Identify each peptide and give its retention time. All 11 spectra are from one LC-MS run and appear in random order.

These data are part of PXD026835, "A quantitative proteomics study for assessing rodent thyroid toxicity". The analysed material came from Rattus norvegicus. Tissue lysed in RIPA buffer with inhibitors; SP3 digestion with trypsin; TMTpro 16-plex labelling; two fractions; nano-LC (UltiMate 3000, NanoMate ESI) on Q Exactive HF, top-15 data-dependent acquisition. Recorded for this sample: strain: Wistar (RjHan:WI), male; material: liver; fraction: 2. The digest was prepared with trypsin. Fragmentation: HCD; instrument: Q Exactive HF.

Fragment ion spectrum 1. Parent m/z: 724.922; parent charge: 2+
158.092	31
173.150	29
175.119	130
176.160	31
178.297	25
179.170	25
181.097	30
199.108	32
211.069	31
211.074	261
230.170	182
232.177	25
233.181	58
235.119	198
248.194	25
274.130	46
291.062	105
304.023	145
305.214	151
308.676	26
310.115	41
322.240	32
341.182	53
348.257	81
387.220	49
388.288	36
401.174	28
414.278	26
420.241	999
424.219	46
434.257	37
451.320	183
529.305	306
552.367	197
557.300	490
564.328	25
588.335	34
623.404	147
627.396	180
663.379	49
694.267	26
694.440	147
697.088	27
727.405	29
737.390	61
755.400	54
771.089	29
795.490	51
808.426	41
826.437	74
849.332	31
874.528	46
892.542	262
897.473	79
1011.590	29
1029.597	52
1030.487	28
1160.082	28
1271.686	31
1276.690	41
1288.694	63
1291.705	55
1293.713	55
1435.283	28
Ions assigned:
  181.097 int PT-H2O
  199.108 int PT
  235.119 int HP
  305.214 intact tag
  341.182 int PTAA
  420.241 b1
  451.320 y1
  529.305 a2
  552.367 y2
  557.300 b2
  623.404 y3
  694.440 y4
  727.405 a4
  737.390 b4-H2O
  755.400 b4
  795.490 y5
  808.426 b5-H2O
  826.437 b5
  874.528 y6-H2O
  892.542 y6
  897.473 b6
  1011.590 y7-H2O
  1029.597 y7
Candidate: [TMTpro]-DHPTAATK[TMTpro] (0.99)
Eluted at 26.6 min

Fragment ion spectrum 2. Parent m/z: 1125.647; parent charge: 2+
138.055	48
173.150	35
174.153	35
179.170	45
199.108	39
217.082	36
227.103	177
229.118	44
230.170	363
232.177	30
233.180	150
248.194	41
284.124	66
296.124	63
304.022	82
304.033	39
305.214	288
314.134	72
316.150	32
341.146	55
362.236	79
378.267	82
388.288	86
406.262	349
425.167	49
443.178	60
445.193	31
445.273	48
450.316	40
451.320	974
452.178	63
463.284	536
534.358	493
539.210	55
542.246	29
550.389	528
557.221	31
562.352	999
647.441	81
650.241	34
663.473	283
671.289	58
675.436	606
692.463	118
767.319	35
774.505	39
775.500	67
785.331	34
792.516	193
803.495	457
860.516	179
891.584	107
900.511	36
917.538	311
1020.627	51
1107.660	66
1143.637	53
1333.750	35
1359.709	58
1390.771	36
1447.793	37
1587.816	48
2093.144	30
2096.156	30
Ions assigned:
  199.108 int PE-CO
  217.082 int ES
  227.103 int PE
  229.118 int EV
  284.124 int GPE
  296.124 int PES-H2O
  305.214 intact tag
  314.134 int PES
  316.150 int SEV
  341.146 int GGPE
  378.267 a1
  406.262 b1
  443.178 int PESE
  445.193 int ESEV
  445.273 b2-H2O
  451.320 y1
  463.284 b2
  534.358 a3
  542.246 int PESEV
  550.389 y2
  562.352 b3
  647.441 a4
  663.473 y3
  671.289 int PESEVE
  675.436 b4
  774.505 y4-H2O
  775.500 a5
  792.516 y4
  803.495 b5
  860.516 b6
  891.584 y5
  900.511 b7-NH3
  917.538 b7
  1020.627 y6
  1107.660 y7
  1143.637 b9
  1333.750 y9
  1359.709 b11
  1390.771 y10
  1447.793 y11
  1587.816 b13
Candidate: [TMTpro]-TGVLQGGPESEVEIVK[TMTpro] (0.99)
Eluted at 80.8 min

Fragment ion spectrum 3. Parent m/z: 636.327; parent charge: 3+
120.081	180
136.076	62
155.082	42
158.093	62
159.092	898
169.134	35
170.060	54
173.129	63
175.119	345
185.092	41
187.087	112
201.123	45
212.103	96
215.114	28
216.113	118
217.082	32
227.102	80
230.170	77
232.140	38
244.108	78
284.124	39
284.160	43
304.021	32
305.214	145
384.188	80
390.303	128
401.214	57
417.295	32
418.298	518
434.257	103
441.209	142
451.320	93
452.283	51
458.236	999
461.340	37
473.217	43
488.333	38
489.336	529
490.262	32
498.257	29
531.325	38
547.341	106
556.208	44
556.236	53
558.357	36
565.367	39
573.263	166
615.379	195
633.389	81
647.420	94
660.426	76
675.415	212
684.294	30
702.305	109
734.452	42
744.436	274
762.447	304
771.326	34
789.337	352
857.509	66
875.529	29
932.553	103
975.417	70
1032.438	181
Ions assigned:
  155.082 int GP
  158.093 y1-NH3
  159.092 immonium W
  173.129 int SL-CO
  175.119 y1
  201.123 int SL
  216.113 int GW-CO
  217.082 int SE
  227.102 int PE
  244.108 int GW
  284.124 int GPE
  305.214 intact tag
  384.188 y3-NH3
  390.303 a1
  401.214 y3
  418.298 b1
  441.209 y4-NH3
  458.236 y4
  461.340 a2
  489.336 b2
  556.236 y5-NH3
  573.263 y5
  647.420 a3
  675.415 b3
  684.294 y6-H2O
  702.305 y6
  734.452 a4
  744.436 b4-H2O
  762.447 b4
  771.326 y7-H2O
  789.337 y7
  875.529 b5
  932.553 b6
  975.417 y8
  1032.438 y9
Candidate: [TMTpro]-LAWSLGWSEDGPER (0.99)
Eluted at 97.5 min

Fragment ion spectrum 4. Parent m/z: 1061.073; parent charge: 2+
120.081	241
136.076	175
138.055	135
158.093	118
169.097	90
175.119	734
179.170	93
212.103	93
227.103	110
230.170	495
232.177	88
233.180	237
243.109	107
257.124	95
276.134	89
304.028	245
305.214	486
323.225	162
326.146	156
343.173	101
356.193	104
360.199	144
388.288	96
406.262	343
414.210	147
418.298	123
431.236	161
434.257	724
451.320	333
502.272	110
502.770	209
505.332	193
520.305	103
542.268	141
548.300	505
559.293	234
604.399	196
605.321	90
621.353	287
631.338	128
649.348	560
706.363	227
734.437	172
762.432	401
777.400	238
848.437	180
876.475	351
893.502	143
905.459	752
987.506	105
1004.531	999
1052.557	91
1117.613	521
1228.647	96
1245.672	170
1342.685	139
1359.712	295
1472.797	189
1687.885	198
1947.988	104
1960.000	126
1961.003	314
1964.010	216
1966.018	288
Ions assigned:
  120.081 immonium F
  158.093 y1-NH3
  175.119 y1
  243.109 int NQ
  257.124 int AGQ
  276.134 int AFG
  305.214 intact tag
  343.173 y3-NH3
  356.193 int LNQ
  360.199 y3
  406.262 a1
  414.210 y4-NH3
  431.236 y4
  434.257 b1
  502.272 y5
  502.770 y11 2+
  520.305 a2
  542.268 y6-NH3
  548.300 b2
  559.293 y6
  621.353 a3
  631.338 b3-H2O
  649.348 b3
  706.363 y7
  734.437 a4
  762.432 b4
  777.400 y8
  848.437 y9
  876.475 b5
  905.459 y10
  987.506 b6-NH3
  1004.531 b6
  1052.557 precursor-NH3 2+
  1117.613 b7
  1228.647 y13-NH3
  1245.672 y13
  1342.685 y14-NH3
  1359.712 y14
  1472.797 y15
  1687.885 y17
Candidate: [TMTpro]-ENTLNQLVGAAFGAAGQR (0.99)
Eluted at 105.2 min

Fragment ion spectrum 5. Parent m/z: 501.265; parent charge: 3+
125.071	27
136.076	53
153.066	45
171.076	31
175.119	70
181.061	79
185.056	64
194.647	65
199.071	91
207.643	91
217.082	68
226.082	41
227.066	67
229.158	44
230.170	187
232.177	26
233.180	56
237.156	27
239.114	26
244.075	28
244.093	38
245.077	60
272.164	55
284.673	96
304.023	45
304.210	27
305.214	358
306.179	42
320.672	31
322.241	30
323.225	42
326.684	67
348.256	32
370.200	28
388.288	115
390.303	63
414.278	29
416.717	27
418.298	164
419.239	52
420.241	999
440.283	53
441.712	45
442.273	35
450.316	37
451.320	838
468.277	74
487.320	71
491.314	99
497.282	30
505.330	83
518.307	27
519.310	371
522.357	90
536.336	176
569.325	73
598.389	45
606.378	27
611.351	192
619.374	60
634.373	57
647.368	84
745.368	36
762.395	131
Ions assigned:
  217.082 int DE-CO
  227.066 int DE-H2O
  244.093 int QD
  245.077 int DE
  305.214 intact tag
  306.179 y2 2+
  420.241 b1
  451.320 y1
  491.314 a2
  519.310 b2
  611.351 y2
  619.374 a3
  647.368 b3
  745.368 b4-NH3
  762.395 b4
Candidate: [TMTpro]-DVQDEC[Carbamidomethyl]K[TMTpro] (0.99)
Eluted at 39.6 min

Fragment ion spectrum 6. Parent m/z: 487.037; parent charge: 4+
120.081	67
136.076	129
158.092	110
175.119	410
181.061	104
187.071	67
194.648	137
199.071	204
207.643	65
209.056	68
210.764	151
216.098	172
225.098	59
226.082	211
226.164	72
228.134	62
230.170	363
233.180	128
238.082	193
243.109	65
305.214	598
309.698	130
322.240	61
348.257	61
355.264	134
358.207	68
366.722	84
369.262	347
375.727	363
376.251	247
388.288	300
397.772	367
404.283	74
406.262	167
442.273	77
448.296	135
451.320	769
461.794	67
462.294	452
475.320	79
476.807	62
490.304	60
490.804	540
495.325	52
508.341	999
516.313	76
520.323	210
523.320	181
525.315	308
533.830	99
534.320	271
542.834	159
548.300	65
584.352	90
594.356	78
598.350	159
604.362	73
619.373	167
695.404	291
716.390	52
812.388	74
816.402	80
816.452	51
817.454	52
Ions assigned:
  187.071 int GE
  216.098 int SQ
  226.164 y1 2+
  243.109 int QN
  305.214 intact tag
  369.262 b1 2+
  375.727 y4 2+
  397.772 b2 2+
  451.320 y1
  462.294 b3 2+
  490.804 b4 2+
  508.341 y2
  525.315 b5-H2O 2+
  534.320 b5 2+
  598.350 b6 2+
  619.373 y3-NH3
Candidate: [TMTpro]-K[TMTpro]GEGSQNQGK[TMTpro] (0.99)
Eluted at 30.4 min

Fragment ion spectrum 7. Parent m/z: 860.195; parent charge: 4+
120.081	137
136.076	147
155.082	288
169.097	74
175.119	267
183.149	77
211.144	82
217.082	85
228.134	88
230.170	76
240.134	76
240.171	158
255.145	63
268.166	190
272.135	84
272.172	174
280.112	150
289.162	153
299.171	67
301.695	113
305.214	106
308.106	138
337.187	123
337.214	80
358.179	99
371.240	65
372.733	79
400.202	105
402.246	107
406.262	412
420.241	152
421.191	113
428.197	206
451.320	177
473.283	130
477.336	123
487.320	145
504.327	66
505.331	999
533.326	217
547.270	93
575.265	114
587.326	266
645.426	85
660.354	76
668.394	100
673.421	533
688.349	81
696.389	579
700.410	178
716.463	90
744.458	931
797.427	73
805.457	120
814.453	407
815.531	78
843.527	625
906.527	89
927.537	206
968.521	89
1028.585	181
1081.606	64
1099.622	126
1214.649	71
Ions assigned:
  120.081 immonium F
  155.082 int PG
  169.097 int PA
  175.119 y1
  217.082 int SE
  228.134 int LN
  240.134 int PAA
  268.166 int VPA
  272.135 y2-NH3
  280.112 int C[Carbamidomethyl]F-CO
  289.162 y2
  299.171 int LNA
  305.214 intact tag
  308.106 int C[Carbamidomethyl]F
  402.246 y3
  406.262 b1
  421.191 int IC[Carbamidomethyl]F
  428.197 int PGIC[Carbamidomethyl]
  473.283 y4
  477.336 a2
  487.320 b2-H2O
  505.331 b2
  575.265 int PGIC[Carbamidomethyl]F
  587.326 y5
  645.426 a4
  673.421 b4
  688.349 int PGIC[Carbamidomethyl]FL
  700.410 y6
  716.463 a5
  744.458 b5
  797.427 y7-NH3
  814.453 y7
  815.531 a6
  843.527 b6
  927.537 y8
  1028.585 y9
  1081.606 y10-H2O
  1099.622 y10
  1214.649 y11
Candidate: [TMTpro]-TVPAAVPGIC[Carbamidomethyl]FLSGGM[Oxidation]SEEDATLNLNAINR (0.90)
Eluted at 111.3 min

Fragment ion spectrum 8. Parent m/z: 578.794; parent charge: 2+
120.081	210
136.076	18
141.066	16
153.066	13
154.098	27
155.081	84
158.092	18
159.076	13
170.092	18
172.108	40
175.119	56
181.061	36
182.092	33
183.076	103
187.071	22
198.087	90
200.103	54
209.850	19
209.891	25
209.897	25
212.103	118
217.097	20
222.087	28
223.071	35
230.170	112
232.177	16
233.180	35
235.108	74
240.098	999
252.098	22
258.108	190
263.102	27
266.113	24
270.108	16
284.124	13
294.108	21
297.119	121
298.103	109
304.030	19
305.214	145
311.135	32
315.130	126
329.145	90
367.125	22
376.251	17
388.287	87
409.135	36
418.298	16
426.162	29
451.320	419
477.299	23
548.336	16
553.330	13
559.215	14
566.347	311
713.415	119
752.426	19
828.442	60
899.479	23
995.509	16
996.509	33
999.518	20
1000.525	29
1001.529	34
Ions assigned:
  120.081 immonium F
  159.076 int AD-CO
  172.108 int QA-CO
  187.071 int AD
  200.103 int QA
  235.108 int DF-CO
  240.098 b2-H2O
  258.108 b2
  263.102 int DF
  305.214 intact tag
  311.135 b3-H2O
  315.130 int QAD
  329.145 b3
  426.162 b4-H2O
  451.320 y1
  548.336 y2-H2O
  566.347 y2
  713.415 y3
  828.442 y4
  899.479 y5
Candidate: [Acetyl]-SQADFDK[TMTpro] (0.99)
Eluted at 55.3 min

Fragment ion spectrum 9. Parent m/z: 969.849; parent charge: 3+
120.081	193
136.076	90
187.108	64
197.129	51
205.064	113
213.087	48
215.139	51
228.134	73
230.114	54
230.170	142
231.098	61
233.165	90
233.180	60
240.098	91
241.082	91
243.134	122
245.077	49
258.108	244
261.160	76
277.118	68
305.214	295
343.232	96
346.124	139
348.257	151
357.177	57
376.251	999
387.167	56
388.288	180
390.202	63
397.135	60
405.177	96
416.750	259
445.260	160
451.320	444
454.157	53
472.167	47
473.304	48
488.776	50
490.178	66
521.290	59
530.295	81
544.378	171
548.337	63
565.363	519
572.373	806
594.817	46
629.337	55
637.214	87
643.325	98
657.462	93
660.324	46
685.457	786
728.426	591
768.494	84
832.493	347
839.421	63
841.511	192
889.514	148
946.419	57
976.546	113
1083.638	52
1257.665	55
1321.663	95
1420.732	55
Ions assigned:
  120.081 immonium F
  136.076 immonium Y
  197.129 int PV
  205.064 int M[Oxidation]G
  213.087 int TE-H2O
  215.139 int LE-CO
  228.134 int VQ
  230.114 int QE-CO
  231.098 int TE
  233.165 int FL-CO
  240.098 int QE-H2O
  243.134 int LE
  245.077 int ED
  258.108 int QE
  261.160 int FL
  277.118 int EF
  305.214 intact tag
  346.124 int TED
  348.257 a1
  357.177 int VQE
  376.251 b1
  387.167 int QEF-H2O
  390.202 int EFL
  405.177 int QEF
  451.320 y1
  473.304 b2
  544.378 a3
  548.337 y2-NH3
  565.363 y2
  572.373 b3
  657.462 a4
  685.457 b4
  728.426 y3
  768.494 b5-CH4SO
  832.493 b5
  841.511 y4
  889.514 b6
  976.546 b7
  1083.638 y6
  1257.665 b10-CH4SO
  1321.663 b10
  1420.732 b11
Candidate: [TMTpro]-APVIM[Oxidation]GSTEDVQEFLEIYNK[TMTpro] (0.99)
Eluted at 110.5 min

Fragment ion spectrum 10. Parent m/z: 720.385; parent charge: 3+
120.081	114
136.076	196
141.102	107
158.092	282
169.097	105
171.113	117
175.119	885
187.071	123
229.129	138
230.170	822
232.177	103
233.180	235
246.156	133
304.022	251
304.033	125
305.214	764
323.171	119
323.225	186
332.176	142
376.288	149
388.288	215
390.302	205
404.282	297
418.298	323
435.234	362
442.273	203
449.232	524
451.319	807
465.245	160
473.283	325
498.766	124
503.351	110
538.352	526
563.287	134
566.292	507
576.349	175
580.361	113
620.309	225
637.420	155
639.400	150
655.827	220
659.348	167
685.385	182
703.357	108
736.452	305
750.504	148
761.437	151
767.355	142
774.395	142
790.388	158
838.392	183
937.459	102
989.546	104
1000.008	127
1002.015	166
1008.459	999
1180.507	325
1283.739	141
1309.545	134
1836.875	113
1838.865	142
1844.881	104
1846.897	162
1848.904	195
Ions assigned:
  158.092 y1-NH3
  175.119 y1
  229.129 y2-NH3
  246.156 y2
  305.214 intact tag
  390.302 a1
  418.298 b1
  473.283 y4
  576.349 b5 2+
  659.348 y6
  685.385 b7 2+
  790.388 y7
  1008.459 y9
  1180.507 y11
  1309.545 y12
Candidate: [TMTpro]-LK[TMTpro]EGDSMMGEQVAR (0.99)
Eluted at 58.1 min

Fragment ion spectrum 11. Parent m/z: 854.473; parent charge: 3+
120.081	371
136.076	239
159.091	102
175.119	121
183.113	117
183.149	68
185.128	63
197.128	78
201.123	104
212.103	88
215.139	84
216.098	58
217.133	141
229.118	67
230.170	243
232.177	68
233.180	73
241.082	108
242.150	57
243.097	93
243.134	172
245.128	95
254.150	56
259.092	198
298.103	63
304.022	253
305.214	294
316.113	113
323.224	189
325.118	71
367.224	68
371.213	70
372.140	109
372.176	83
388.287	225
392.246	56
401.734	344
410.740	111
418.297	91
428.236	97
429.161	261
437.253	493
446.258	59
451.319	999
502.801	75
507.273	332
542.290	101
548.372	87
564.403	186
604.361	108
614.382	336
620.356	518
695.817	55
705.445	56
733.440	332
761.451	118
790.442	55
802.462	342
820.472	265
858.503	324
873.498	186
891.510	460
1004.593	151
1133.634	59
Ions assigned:
  120.081 immonium F
  136.076 immonium Y
  183.113 int LS-H2O
  185.128 int AL
  201.123 int LS
  212.103 int NP
  215.139 int LE-CO
  217.133 int PF-CO
  229.118 int DL
  241.082 int EE-H2O
  243.134 int LE
  245.128 int PF
  259.092 int EE
  305.214 intact tag
  372.176 int LEE
  392.246 b1
  451.319 y1
  507.273 b2
  614.382 y2
  620.356 b3
  705.445 a4
  733.440 b4
  761.451 y3
  802.462 b5-H2O
  820.472 b5
  858.503 y4
  873.498 b6-H2O
  891.510 b6
  1004.593 b7
  1133.634 b8
Candidate: [TMTpro]-SDLLSALEEVIDNPFYK[TMTpro] (0.99)
Eluted at 126.9 min